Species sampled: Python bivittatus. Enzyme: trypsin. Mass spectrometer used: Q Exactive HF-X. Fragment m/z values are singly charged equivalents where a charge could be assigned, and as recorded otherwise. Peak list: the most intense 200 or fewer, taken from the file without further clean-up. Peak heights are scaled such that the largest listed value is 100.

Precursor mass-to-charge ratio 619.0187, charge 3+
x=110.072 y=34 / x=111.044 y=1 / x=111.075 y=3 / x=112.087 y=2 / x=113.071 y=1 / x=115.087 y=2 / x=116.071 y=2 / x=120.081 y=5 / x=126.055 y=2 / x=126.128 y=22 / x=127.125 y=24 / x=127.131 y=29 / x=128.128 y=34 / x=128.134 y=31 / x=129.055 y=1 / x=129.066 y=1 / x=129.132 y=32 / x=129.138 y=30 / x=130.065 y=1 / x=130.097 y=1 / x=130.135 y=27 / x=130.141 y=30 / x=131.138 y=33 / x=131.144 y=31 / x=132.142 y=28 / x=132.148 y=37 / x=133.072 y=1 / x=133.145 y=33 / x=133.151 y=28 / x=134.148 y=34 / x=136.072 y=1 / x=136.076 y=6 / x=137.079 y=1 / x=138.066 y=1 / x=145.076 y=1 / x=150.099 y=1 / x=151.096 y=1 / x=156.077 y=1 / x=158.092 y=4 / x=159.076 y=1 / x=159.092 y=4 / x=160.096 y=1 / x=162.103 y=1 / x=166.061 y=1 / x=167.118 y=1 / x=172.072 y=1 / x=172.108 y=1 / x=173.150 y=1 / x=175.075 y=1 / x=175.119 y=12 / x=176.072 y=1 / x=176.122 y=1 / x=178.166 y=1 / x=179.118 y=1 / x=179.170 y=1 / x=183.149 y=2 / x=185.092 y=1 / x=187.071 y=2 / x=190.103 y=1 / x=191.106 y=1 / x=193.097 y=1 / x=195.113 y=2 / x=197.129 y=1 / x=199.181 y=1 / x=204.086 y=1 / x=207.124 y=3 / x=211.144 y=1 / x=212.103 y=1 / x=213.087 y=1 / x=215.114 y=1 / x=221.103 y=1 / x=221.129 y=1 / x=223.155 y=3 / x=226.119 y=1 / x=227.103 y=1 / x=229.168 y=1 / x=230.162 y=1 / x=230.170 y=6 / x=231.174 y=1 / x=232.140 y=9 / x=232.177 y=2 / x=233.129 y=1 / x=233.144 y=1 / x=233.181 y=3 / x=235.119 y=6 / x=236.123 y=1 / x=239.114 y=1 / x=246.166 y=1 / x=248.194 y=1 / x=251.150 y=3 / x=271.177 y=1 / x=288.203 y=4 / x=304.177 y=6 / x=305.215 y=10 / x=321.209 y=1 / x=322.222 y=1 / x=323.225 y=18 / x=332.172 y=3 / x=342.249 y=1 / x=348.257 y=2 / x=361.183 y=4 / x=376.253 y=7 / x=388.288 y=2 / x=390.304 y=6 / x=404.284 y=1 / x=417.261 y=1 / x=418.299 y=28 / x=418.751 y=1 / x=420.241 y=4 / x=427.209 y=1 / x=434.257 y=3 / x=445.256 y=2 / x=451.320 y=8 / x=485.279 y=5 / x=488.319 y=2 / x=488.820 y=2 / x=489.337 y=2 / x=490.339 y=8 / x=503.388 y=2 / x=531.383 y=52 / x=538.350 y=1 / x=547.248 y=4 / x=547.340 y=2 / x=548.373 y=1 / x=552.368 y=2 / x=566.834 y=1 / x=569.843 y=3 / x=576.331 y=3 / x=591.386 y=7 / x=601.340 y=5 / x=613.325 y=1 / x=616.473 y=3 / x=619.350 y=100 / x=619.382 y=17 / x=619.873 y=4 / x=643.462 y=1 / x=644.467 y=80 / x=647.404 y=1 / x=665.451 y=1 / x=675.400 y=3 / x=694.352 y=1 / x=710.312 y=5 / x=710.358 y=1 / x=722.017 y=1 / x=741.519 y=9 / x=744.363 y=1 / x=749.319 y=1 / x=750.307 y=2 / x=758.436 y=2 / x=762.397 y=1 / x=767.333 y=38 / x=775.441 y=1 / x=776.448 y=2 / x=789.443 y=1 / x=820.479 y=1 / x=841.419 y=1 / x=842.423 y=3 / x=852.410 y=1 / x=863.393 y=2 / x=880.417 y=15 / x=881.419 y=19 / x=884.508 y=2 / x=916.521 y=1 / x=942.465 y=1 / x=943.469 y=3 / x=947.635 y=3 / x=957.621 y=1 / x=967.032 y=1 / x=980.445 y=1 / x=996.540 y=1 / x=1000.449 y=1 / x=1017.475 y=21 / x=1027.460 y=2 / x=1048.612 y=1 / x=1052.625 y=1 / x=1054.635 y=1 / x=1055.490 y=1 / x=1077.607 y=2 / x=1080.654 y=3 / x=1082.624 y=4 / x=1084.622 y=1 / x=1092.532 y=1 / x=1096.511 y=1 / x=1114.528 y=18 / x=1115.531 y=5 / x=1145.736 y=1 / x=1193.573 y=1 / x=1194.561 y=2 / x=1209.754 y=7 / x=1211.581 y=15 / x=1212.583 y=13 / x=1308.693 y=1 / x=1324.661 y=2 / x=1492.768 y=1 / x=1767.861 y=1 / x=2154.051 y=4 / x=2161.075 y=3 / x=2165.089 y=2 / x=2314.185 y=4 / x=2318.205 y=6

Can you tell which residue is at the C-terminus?
Arginine (R)

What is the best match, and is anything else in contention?
[TMTpro]-IIIPPHLGYGEEGR, probability 99%

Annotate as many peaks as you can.
110.072 immonium H, 111.075 immonium H isotope, 112.087 immonium R-NH3, 126.128 reporter ion, 127.125 reporter ion, 127.131 reporter ion, 128.128 reporter ion, 128.134 reporter ion, 129.132 reporter ion, 129.138 reporter ion, 130.135 reporter ion, 130.141 reporter ion, 131.138 reporter ion, 131.144 reporter ion, 132.142 reporter ion, 132.148 reporter ion, 133.145 reporter ion, 133.151 reporter ion, 134.148 reporter ion, 136.076 immonium Y, 137.079 immonium Y isotope, 158.092 y1-NH3, 159.076 internal-GE-CO, 167.118 internal-PP-CO, 175.119 y1, 176.122 y1 isotope, 183.149 internal-IP-CO, 187.071 internal-GE, 195.113 internal-PP, 207.124 internal-PH-CO, 211.144 internal-IP, 215.114 y2-NH3, 223.155 internal-HL-CO, 232.140 y2, 233.144 y2 isotope, 235.119 internal-PH, 236.123 internal-PH isotope, 251.150 internal-HL, 305.215 tag ion, 332.172 internal-PPH, 361.183 y3, 390.304 a1, 418.299 b1, 445.256 internal-IPPH, 488.319 b6++, 488.820 b6++ isotope, 503.388 a2, 531.383 b2, 547.248 y5, 616.473 a3, 644.467 b3, 710.312 y6, 741.519 b4, 749.319 y7-H2O, 750.307 y7-NH3, 767.333 y7, 863.393 y8-NH3, 880.417 y8, 957.621 b6-H2O, 1000.449 y9-NH3, 1017.475 y9, 1096.511 y10-H2O, 1114.528 y10, 1115.531 y10 isotope, 1145.736 b8, 1193.573 y11-H2O, 1194.561 y11-NH3, 1211.581 y11, 1212.583 y11 isotope, 1324.661 y12

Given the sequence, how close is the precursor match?
The calculated m/z is 619.0181, so the error is +1.0 ppm.

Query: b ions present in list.
b1, b2, b3, b4, b6 and b8.